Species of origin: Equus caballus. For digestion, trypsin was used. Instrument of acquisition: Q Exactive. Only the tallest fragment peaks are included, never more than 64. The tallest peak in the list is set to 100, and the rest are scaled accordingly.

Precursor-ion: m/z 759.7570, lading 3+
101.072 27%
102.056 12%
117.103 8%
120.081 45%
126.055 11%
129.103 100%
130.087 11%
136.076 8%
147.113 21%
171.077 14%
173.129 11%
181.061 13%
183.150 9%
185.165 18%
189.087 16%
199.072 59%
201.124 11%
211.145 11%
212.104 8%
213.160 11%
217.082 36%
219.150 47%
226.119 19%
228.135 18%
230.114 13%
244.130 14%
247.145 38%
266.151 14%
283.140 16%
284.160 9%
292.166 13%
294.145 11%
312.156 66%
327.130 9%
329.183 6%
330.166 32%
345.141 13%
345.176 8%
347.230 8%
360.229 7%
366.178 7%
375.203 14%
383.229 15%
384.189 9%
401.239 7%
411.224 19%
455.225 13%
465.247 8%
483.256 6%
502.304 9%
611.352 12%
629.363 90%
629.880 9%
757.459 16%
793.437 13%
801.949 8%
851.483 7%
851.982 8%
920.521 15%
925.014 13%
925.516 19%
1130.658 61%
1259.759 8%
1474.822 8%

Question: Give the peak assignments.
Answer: y1 at 147.113 | y3 at 347.230 | y6 at 629.363 | y7 at 757.459 | y8 at 920.521 | y10 at 1130.658 | y11++ at 629.880 | y13 at 1474.822 | y14++ at 801.949 | y15++ at 851.483 | y16++ at 925.014 | b2 at 217.082 | b3 at 330.166 | y1-H2O at 129.103 | y1-NH3 at 130.087 | y6-H2O at 611.352 | y14-NH3++ at 793.437 | b2-H2O at 199.072 | b3-H2O at 312.156 | b4-H2O at 411.224 | a1 at 102.056 | a2 at 189.087 | internal SL-CO at 173.129 | internal PI-CO at 183.150 | internal LV-CO at 185.165 | internal SL at 201.124 | internal PI at 211.145 | internal QT-H2O at 212.104 | internal LV at 213.160 | internal VF-CO at 219.150 | internal VQ at 228.135 | internal QT at 230.114 | internal DK at 244.130 | internal VF at 247.145 | internal PGQ at 283.140 | internal YK at 292.166 | internal QTD-H2O at 327.130 | internal VQT at 329.183 | internal QTD at 345.141 | internal TDK at 345.176 | internal LVF at 360.229 | internal FVQ at 375.203 | internal PGQT at 384.189 | internal PGQTV at 483.256 | internal KPIY at 502.304 | immonium Q at 101.072 | immonium F at 120.081 | immonium Y at 136.076 | y15++ isotope at 851.982 | y16++ isotope at 925.516

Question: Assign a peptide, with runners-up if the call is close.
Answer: ESLVFVQTDKPIYKPGQTVK
Certainty: firm, 99%

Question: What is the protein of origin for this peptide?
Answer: Alpha-2-macroglobulin (A2M, F6RI47), residues 126 to 145.

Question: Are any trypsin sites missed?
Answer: No missed sites.

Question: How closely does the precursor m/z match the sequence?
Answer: Calculated m/z: 759.7545; error: +3.3 ppm.

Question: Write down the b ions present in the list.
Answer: b2 and b3.